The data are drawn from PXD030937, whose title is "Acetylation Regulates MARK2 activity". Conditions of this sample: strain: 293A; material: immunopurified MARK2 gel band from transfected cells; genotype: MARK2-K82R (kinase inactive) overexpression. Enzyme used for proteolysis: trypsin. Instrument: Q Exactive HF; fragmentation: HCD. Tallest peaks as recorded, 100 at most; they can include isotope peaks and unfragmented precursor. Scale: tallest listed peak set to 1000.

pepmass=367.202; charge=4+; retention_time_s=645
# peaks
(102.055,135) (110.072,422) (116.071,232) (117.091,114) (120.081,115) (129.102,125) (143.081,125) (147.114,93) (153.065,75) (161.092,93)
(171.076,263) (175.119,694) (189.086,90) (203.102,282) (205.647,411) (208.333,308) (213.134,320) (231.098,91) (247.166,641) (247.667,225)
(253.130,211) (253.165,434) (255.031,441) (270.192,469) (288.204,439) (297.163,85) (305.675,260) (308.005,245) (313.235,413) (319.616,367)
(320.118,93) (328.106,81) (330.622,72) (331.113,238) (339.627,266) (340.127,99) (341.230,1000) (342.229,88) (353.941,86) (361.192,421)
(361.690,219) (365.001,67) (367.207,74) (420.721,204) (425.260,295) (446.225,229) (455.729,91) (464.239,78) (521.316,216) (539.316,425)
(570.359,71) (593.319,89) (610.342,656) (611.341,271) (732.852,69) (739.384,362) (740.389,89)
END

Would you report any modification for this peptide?
None to report.

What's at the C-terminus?
The residue is arginine (R).

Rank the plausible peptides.
LRAPTSTEANHIR - firm, 99%

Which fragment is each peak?
175.119 is y1; 288.204 is y2; 425.260 is y3; 213.134 is y3^2+; 610.342 is y5; 305.675 is y5^2+; 739.384 is y6; 420.721 is y7^2+; 464.239 is y8^2+; 270.192 is b2; 341.230 is b3; 593.319 is y5-NH3; 297.163 is y5-NH3^2+; 361.192 is y6-H2O^2+; 253.165 is b2-NH3; 521.316 is b5-H2O; 455.729 is b9-NH3^2+; 313.235 is a3; 161.092 is internal TS-CO; 171.076 is internal TS-H2O; 189.086 is internal TS; 203.102 is internal TE-CO; 231.098 is internal TE; 102.055 is Imm-E; 110.072 is Imm-H; 611.341 is y5 13C; 740.389 is y6 13C

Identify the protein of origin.
Nucleolar protein 14 (NOP14, P78316), residues 672 to 684.

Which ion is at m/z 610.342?
The m/z 610.342 peak is y5, meaning the last 5 residues (ANHIR), charge 1+.

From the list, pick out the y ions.
y1, y2, y3, y5, y6, y7 and y8.

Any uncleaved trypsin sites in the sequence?
The chain stayed uncut after R2, which makes 1.